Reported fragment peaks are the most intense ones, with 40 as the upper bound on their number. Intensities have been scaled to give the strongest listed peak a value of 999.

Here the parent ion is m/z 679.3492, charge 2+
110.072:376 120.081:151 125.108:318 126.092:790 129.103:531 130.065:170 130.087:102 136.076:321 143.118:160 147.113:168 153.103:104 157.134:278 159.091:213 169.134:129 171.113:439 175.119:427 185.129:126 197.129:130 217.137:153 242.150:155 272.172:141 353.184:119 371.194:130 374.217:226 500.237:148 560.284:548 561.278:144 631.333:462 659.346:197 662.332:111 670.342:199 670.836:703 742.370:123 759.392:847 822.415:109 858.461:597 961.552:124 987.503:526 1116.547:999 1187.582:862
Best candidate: [Acetyl]-KAEEVQAWAQR
Estimated probability: 0.90
Competing matches: none in contention
PTMs: acetylation on the N-terminus | Precursor error: +3.9 ppm | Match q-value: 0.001 | Order not shown by the fragments: A7-W8, A9-Q10
What each peak is: 175.119 is y1; 374.217 is y3; 631.333 is y5; 759.392 is y6; 858.461 is y7; 987.503 is y8; 1116.547 is y9; 1187.582 is y10; 171.113 is b1; 242.150 is b2; 371.194 is b3; 500.237 is b4; 742.370 is y6-NH3; 353.184 is b3-H2O; 143.118 is a1; 670.342 is parent-H2O^2; 670.836 is parent-NH3^2; 159.091 is Imm-W

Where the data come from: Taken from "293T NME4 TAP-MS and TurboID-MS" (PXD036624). Sample: Homo sapiens. The sample: strain: HEK293T; material: cells; treatment: bait: NME4. The protease used was trypsin. Spectra were recorded on Q Exactive HF using HCD fragmentation.